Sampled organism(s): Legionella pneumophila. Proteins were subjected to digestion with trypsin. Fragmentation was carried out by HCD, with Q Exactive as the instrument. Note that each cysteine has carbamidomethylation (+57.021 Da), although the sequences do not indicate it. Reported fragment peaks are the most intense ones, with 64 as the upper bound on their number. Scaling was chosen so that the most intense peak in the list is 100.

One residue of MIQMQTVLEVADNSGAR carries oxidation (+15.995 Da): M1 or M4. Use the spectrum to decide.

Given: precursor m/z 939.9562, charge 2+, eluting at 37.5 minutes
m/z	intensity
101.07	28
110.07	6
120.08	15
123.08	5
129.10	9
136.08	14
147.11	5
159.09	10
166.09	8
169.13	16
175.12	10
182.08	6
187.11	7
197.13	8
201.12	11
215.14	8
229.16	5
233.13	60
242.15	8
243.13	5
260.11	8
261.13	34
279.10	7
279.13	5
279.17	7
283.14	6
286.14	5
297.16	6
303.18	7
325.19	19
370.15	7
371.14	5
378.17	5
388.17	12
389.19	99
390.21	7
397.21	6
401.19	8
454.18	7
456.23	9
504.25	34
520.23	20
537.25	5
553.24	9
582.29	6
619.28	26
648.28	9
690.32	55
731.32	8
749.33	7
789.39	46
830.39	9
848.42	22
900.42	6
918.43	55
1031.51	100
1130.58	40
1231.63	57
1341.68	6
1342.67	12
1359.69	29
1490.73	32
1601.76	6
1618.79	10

Putting the modification on M1 matches b2 at 261.13, b3 at 389.19 and y14 at 1490.73; putting it on M4 does not. The modification sits at M1, so the peptide is M[Oxidation]IQMQTVLEVADNSGAR.

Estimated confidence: very high, 99%
Fragment ions:
101.07 immonium Q
175.12 y1
197.13 b2-CH4SO
201.12 TV internal
215.14 LE-CO internal
233.13 a2
242.15 IQ internal
243.13 LE internal
260.11 QM internal
261.13 b2
286.14 VAD internal
303.18 y3
325.19 b3-CH4SO
388.17 QMQ internal
389.19 b3
390.21 y4
456.23 b4-CH4SO
504.25 y5
520.23 b4
619.28 y6
648.28 b5
690.32 y7
731.32 b6-H2O
749.33 b6
789.39 y8
830.39 b7-H2O
900.42 y9-H2O
918.43 y9
1031.51 y10
1130.58 y11
1231.63 y12
1341.68 y13-H2O
1342.67 y13-NH3
1359.69 y13
1490.73 y14
1601.76 y15-NH3
1618.79 y15